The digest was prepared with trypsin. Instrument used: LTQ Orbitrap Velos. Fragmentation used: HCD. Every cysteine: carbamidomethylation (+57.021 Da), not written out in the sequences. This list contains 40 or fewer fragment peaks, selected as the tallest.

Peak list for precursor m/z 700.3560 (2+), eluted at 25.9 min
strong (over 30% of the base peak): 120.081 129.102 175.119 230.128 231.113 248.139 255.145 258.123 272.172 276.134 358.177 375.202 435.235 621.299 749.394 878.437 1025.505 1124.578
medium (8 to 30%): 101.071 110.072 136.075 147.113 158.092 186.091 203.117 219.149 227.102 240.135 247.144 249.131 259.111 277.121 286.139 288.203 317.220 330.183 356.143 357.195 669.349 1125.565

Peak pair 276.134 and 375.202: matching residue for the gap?
The spacing of 99.068 matches valine (V), whose residue mass is 99.068.

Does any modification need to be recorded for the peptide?
No reportable modification.

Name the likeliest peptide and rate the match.
  QFVFEKGEYPR [0.99]

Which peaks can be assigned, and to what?
m/z 120.081: imm(F)
m/z 248.139: a2+
m/z 258.123: b2-H2O+
m/z 1025.505: y8+
m/z 749.394: y6+
m/z 621.299: y5+
m/z 276.134: b2+
m/z 435.235: y3+
m/z 175.119: y1+
m/z 878.437: y7+
m/z 375.202: b3+
m/z 255.145: y2-NH3+
m/z 1124.578: y9+
m/z 272.172: y2+
m/z 358.177: b3-NH3+
m/z 357.195: b3-H2O+
m/z 219.149: int(FV-CO)
m/z 136.075: imm(Y)
m/z 247.144: int(FV)
m/z 277.121: int(FE)
m/z 101.071: a1+
m/z 158.092: y1-NH3+

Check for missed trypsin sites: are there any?
1, located after K6.

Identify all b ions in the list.
b2 and b3.

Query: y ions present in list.
y1, y2, y3, y5, y6, y7, y8 and y9.